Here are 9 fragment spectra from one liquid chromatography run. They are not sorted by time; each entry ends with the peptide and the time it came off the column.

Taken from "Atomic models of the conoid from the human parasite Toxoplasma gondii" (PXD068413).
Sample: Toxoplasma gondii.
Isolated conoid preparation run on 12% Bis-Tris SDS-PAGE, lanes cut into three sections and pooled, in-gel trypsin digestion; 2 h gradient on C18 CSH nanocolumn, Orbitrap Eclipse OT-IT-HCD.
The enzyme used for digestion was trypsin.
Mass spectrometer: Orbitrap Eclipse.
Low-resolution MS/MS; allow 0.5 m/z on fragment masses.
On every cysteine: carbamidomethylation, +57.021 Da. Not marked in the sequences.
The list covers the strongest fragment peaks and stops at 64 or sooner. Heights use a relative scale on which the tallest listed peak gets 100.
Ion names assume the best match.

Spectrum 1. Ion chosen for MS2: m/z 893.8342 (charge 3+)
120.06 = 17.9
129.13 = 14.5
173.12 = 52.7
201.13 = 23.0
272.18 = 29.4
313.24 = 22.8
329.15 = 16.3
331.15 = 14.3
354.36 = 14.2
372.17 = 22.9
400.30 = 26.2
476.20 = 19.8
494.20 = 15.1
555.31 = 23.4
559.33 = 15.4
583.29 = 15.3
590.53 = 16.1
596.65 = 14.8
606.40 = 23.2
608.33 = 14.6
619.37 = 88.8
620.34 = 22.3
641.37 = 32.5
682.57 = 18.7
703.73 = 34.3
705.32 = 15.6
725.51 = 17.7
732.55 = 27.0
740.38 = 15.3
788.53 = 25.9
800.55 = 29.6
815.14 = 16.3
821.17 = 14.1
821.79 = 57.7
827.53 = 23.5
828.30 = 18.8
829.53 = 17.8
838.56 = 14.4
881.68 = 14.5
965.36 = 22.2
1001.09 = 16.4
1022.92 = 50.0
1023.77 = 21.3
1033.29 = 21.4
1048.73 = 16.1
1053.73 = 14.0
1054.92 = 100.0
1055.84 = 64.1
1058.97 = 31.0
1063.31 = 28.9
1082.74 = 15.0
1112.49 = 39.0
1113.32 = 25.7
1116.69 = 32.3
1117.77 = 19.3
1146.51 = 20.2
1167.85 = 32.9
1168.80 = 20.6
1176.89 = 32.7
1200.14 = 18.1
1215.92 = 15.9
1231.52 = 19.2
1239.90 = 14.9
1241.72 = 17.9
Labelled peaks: 272.18 y_2 +PR; 400.30 y_3 +K; 641.37 y_5 +QI; 788.53 y_6 +M(+15.99); 1116.69 y_9 +SQI; 608.33 y_10++ +V; 1054.92 y_18++; 703.73 y_18+++; 1112.49 y_19++ +D; 201.13 b_2 +SI; 329.15 b_3 +Q; 173.12 a_2; 555.31 b_10++ or b_5-NH3; 1117.77 y_9 M+1
Proposed peptide: SIQQDPQAIKELLVSQIM(+15.99)QIKPR
Confidence: 99%
tR = 86.3 min

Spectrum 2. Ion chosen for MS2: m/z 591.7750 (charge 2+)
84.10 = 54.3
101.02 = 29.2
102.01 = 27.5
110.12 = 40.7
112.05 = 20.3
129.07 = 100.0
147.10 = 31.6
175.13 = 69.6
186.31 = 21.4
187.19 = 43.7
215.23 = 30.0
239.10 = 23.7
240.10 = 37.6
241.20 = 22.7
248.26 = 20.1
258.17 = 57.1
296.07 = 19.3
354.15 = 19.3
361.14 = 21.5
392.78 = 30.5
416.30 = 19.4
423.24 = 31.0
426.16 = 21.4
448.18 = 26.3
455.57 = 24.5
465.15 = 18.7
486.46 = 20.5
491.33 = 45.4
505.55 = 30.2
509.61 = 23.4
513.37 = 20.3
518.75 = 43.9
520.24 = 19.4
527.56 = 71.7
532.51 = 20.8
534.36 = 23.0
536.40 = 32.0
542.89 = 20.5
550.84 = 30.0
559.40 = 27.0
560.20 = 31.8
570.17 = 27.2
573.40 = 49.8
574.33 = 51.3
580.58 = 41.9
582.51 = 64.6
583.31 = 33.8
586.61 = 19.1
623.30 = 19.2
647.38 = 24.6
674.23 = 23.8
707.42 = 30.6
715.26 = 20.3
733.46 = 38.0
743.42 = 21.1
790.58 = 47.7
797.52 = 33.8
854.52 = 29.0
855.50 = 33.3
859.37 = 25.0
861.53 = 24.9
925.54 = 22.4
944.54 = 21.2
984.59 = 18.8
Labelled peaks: 175.13 y_1 +R; 423.24 y_3 +TM(+15.99); 536.40 y_4 +I; 623.30 y_5 +S; 797.52 y_7 +SS; 854.52 y_8 +G; 925.54 y_9 +A; 129.07 b_2 +GA; 258.17 b_3 +E; 560.20 b_7; 647.38 b_8 +S; 861.53 b_10 +IT; 240.10 b_3-H2O; 101.02 a_2; 582.51 prec-H2O++
Proposed peptide: GAEAGSSSITM(+15.99)R
Confidence: 99%
tR = 14.2 min

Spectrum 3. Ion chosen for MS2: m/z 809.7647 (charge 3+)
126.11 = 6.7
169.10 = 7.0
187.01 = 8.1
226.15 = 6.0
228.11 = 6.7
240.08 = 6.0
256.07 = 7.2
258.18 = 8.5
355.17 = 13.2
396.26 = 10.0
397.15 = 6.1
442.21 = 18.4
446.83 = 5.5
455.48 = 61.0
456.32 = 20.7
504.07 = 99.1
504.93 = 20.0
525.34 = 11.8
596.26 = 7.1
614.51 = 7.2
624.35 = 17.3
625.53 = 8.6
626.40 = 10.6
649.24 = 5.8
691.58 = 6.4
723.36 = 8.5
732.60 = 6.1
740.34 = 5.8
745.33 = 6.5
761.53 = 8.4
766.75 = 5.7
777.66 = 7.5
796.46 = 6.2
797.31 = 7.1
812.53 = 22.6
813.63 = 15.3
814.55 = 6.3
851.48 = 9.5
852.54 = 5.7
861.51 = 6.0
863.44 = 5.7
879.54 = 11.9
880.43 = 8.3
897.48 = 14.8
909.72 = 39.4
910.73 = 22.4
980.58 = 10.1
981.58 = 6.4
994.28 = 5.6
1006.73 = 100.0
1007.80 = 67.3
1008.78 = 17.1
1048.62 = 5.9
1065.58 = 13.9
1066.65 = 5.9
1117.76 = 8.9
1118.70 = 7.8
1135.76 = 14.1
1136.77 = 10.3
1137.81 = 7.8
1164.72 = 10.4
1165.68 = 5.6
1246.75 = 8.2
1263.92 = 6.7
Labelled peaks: 614.51 y_6; 812.53 y_8 +PT; 909.72 y_9 +P; 455.48 y_9++; 1006.73 y_10 +P; 504.07 y_10++; 1135.76 y_11 +E; 1263.92 y_12 +Q; 187.01 b_2 +AD; 442.21 b_5 +SPA; 796.46 b_8 +PQE; 897.48 b_9 +T; 1065.58 b_11 +PA; 1164.72 b_12 +V; 258.18 y_3-NH3; 1117.76 y_11-H2O; 1246.75 y_12-NH3; 169.10 b_2-H2O; 879.54 b_9-H2O; 1048.62 b_11-NH3; 813.63 y_8 M+1; 910.73 y_9 M+1; 1007.80 y_10 M+1; 1066.65 b_11 M+1; 1136.77 y_11 M+1; 1165.68 b_12 M+1
Proposed peptide: ADSPAPQETPAVQEPPPTLLLGAK
Confidence: 99%
tR = 76.6 min

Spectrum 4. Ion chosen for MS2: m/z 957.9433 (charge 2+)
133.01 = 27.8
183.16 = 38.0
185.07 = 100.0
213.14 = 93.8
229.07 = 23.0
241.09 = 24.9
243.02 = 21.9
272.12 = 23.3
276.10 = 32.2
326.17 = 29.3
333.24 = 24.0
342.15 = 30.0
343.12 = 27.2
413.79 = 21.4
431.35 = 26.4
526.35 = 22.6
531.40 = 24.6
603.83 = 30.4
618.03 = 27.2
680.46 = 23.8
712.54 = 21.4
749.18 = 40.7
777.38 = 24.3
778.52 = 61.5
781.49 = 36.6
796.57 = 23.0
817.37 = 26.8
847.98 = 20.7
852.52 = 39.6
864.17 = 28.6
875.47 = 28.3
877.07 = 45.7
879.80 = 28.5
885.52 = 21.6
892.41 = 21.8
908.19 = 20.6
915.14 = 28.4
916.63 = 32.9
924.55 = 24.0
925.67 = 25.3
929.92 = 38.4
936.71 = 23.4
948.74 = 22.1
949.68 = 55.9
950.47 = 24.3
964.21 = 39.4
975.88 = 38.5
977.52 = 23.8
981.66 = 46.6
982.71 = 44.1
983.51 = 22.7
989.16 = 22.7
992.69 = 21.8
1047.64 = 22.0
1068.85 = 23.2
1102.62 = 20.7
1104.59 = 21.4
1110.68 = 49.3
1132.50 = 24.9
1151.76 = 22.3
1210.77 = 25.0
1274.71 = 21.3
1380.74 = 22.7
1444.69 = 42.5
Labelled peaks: 333.24 y_2 +WK; 680.46 y_5 +SM(+15.99)L; 781.49 y_6 +T; 852.52 y_7 +A; 981.66 y_8 +E; 1110.68 y_9 +E; 1444.69 y_12 +GNY; 213.14 b_2 +VL; 342.15 b_3 +E; 185.07 a_2; 777.38 a_7
Proposed peptide: VLEEGNYEEATSM(+15.99)LWK
Confidence: 99%
tR = 71.6 min

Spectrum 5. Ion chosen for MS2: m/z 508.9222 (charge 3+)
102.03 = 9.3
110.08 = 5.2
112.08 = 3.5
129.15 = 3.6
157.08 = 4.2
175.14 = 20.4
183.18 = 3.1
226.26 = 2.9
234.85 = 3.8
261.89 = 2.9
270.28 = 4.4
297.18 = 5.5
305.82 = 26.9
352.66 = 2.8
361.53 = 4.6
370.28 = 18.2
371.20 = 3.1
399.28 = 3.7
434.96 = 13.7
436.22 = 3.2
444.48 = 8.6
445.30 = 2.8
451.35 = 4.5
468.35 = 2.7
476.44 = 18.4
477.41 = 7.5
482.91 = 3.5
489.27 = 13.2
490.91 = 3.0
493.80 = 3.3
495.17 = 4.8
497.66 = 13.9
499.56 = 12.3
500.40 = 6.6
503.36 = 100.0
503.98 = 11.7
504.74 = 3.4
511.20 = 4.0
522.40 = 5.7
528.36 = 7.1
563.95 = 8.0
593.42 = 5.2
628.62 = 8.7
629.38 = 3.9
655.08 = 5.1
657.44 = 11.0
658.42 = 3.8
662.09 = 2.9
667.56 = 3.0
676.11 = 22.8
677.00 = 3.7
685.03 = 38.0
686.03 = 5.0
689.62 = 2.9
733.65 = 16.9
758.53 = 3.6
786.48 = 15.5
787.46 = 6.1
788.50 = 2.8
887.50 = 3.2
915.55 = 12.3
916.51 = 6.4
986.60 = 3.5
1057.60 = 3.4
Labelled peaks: 175.14 y_1 +R; 468.35 y_3 +HR; 305.82 y_5++ +AA; 370.28 y_6++ +E; 434.96 y_7++ +E; 499.56 y_8++ +E; 563.95 y_9++ +E; 628.62 y_10++ +E; 685.03 y_11++ +L; 270.28 b_2 +RL; 399.28 b_3 +E; 528.36 b_4 +E; 657.44 b_5 +E; 786.48 b_6 +E; 915.55 b_7 +E; 986.60 b_8 +A; 493.80 b_8++; 1057.60 b_9 +A; 522.40 y_4-NH3; 593.42 y_5-NH3; 129.15 a_1; 676.11 b_11++ or y_11-H2O++; 503.36 prec-H2O+++; 110.08 Imm-H; 658.42 b_5 M+1; 787.46 b_6 M+1; 916.51 b_7 M+1
Proposed peptide: RLEEEEEAAHRR
Confidence: 99%
tR = 12.3 min

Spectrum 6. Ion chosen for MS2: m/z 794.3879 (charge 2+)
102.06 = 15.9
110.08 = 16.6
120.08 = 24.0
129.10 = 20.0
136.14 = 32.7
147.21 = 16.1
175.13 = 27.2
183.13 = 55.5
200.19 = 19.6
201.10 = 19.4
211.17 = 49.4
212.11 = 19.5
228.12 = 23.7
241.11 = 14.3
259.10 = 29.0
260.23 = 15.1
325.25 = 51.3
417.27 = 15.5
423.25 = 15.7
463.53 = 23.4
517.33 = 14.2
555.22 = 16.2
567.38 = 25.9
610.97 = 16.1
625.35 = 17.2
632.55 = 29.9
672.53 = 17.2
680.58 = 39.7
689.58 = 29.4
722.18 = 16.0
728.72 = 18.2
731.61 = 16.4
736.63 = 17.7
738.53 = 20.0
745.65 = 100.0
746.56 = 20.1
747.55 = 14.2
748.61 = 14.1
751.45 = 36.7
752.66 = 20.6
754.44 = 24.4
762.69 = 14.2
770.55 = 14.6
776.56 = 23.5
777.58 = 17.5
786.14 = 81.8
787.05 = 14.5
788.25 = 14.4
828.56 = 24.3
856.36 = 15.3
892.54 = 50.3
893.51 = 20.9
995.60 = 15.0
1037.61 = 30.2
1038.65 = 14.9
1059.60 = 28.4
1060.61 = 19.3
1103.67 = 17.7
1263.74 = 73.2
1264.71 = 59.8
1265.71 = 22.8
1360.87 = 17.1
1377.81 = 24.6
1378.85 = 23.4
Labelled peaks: 175.13 y_1 +R; 417.27 y_3 +LE; 776.56 y_6 +ETE; 1037.61 y_9 +GGF; 1263.74 y_11 +PE; 632.55 y_11++; 1377.81 y_12 +N; 689.58 y_12++; 211.17 b_2 +PI; 325.25 b_3 +N; 680.58 y_12-H2O++; 183.13 a_2; 120.08 Imm-F; 1038.65 y_9 M+1; 1264.71 y_11 M+1; 1378.85 y_12 M+1
Proposed peptide: PINPEGGFETELER
Confidence: 99%
tR = 61.7 min

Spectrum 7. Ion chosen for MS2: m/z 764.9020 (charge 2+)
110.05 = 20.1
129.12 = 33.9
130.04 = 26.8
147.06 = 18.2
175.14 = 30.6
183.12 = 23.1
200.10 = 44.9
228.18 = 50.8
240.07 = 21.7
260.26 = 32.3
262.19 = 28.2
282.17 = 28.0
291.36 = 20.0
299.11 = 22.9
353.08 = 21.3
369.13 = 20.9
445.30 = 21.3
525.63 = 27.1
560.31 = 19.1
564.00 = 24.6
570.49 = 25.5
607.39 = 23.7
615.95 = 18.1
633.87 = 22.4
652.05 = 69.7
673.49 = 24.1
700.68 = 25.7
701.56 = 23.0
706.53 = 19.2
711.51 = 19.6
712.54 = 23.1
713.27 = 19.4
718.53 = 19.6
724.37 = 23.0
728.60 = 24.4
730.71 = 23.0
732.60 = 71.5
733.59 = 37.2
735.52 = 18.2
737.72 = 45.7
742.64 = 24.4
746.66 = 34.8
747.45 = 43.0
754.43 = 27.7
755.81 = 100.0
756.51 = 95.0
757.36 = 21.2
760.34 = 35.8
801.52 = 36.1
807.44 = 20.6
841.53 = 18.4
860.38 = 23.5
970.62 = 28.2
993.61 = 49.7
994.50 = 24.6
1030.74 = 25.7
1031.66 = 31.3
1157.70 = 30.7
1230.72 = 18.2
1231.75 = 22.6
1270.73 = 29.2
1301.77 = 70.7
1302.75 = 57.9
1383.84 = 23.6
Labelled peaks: 147.06 y_1 +K; 445.30 y_4 +AQV; 560.31 y_5 +D; 673.49 y_6 +L; 801.52 y_7 +Q; 1030.74 y_9 +TQ; 1230.72 y_11 +AE; 615.95 y_11++; 1301.77 y_12 +A; 228.18 b_2 +QV; 299.11 b_3 +A; 728.60 b_7; 129.12 y_1-H2O; 1383.84 y_13-NH3; 282.17 b_3-NH3; 353.08 b_4-NH3; 711.51 b_7-NH3; 200.10 a_2; 755.81 prec-H2O++; 1302.75 y_12 M+1
Proposed peptide: QVAAETQQLDAQVK
Confidence: 99%
tR = 32.4 min

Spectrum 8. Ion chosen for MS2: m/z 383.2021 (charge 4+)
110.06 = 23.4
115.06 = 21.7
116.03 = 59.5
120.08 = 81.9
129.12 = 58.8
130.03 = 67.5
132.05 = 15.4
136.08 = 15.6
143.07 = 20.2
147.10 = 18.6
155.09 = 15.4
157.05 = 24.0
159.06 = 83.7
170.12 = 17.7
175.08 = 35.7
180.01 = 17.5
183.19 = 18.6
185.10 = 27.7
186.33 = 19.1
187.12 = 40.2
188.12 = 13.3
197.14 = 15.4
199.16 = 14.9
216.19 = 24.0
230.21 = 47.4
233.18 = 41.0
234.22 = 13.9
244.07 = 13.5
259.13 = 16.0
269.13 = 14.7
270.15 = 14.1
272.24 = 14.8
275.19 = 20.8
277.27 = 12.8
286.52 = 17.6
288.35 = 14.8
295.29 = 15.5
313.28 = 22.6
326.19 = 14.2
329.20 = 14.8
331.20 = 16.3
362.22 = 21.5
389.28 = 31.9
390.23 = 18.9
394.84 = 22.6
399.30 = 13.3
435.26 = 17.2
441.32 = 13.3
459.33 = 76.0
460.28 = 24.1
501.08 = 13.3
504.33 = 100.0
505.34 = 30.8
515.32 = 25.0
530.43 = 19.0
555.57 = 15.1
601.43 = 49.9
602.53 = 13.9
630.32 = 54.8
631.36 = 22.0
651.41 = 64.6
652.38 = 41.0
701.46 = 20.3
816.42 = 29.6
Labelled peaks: 147.10 y_1 +K; 275.19 y_2 +K; 362.22 y_3 +S; 459.33 y_4 +P; 230.21 y_4++; 530.43 y_5 +A; 329.20 b_3 +DGR; 515.32 b_4 +W; 630.32 b_5 +D; 816.42 b_6 +W; 501.08 b_8++ +IA; 129.12 y_1-H2O; 441.32 y_4-H2O; 155.09 b_2-H2O; 601.43 y_6 or y_10++; 159.06 Imm-W; 460.28 y_4 M+1; 631.36 b_5 M+1
Proposed peptide: DGRWDWIAAPSKK
Confidence: 99%
tR = 47.0 min

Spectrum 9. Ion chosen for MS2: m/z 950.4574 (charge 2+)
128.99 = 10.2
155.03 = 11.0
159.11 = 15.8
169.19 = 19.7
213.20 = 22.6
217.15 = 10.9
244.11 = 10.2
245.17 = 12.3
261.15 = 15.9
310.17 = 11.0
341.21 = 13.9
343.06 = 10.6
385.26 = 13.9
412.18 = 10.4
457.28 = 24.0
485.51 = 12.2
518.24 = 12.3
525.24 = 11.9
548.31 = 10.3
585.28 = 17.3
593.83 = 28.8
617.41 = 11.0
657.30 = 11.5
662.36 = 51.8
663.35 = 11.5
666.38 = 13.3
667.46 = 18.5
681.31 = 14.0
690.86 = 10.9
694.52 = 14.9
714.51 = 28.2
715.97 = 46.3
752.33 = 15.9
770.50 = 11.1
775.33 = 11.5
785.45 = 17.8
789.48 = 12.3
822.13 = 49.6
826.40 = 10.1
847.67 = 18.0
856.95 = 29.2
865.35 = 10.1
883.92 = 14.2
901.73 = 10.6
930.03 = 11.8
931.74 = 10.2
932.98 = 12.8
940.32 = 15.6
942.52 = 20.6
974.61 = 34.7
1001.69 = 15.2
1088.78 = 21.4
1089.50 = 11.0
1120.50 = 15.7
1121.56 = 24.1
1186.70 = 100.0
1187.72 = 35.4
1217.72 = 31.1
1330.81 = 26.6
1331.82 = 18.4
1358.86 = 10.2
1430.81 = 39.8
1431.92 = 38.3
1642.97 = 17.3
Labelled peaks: 662.36 y_6; 974.61 y_9 +AQI; 1089.50 y_10 +D; 1186.70 y_11 +P; 593.83 y_11++; 667.46 y_12++ +F; 1430.81 y_13 +P; 715.97 y_13++; 1642.97 y_15 +PD; 822.13 y_15++; 159.11 b_2 +SA; 714.51 b_7; 245.17 y_2-NH3; 548.31 y_5-NH3; 663.35 y_6 M+1; 1187.72 y_11 M+1; 1431.92 y_13 M+1
Proposed peptide: SAVPDPFPDAQIPSSESR
Confidence: 99%
tR = 70.9 min